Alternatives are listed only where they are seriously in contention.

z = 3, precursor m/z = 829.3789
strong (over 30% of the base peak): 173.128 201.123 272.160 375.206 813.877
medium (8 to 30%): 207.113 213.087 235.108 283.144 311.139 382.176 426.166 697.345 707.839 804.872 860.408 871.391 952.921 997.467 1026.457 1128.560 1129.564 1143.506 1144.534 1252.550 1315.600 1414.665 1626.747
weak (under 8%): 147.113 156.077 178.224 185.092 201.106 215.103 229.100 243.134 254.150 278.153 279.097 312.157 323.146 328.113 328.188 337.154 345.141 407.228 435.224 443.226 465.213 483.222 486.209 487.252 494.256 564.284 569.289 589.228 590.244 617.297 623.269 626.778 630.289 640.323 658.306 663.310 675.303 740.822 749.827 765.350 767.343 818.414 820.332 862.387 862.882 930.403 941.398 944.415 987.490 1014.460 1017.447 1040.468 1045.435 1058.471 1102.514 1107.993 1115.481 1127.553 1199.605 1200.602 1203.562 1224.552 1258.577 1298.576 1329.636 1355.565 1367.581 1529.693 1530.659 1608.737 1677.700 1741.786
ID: TVAYFYDPDVGNFHYGAGHPMK
Confidence: near certain, 99%
Mods: none; Molecular formula: C116H156N28O32S; Calculated monoisotopic mass: 2485.1161 Da; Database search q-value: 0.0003; Protein match: Histone deacetylase 3 (Hdac3, O88895); Location: 4-25; Taxon: Mus musculus
Fragment matches:
147.113: y(1)
278.153: y(2)
375.206: y(3)
569.289: y(5)
640.323: y(6)
697.345: y(7)
860.408: y(8)
997.467: y(9)
1144.534: y(10)
1258.577: y(11)
1315.600: y(12)
658.306: y(12)^2+
1414.665: y(13)
707.839: y(13)^2+
1529.693: y(14)
765.350: y(14)^2+
1741.786: y(16)
871.391: y(16)^2+
952.921: y(17)^2+
1026.457: y(18)^2+
1107.993: y(19)^2+
1143.506: y(20)^2+
201.123: b(2)
272.160: b(3)
435.224: b(4)
494.256: y(4)-18
1298.576: y(12)-17
862.387: y(16)-18^2+
862.882: y(16)-17^2+
944.415: y(17)-17^2+
1017.447: y(18)-18^2+
254.150: b(3)-18
564.284: b(5)-18
173.128: a(2)
407.228: a(4)
185.092: internal DP-28
201.106: internal PM-28
207.113: internal AY-28
213.087: internal DP
215.103: internal DV
229.100: internal PM
235.108: internal AY
279.097: internal YD
283.144: internal YF-28
311.139: internal YF
312.157: internal PDV
323.146: internal GAGH
328.113: internal DPD
382.176: internal AYF
426.166: internal FYD
483.222: internal PDVGN
589.228: internal YFYD
630.289: internal PDVGNF

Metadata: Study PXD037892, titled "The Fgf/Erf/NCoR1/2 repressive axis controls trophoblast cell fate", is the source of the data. The biological source of the sample is Mus musculus. Protein digestion was performed with trypsin. Method used for fragmentation: HCD.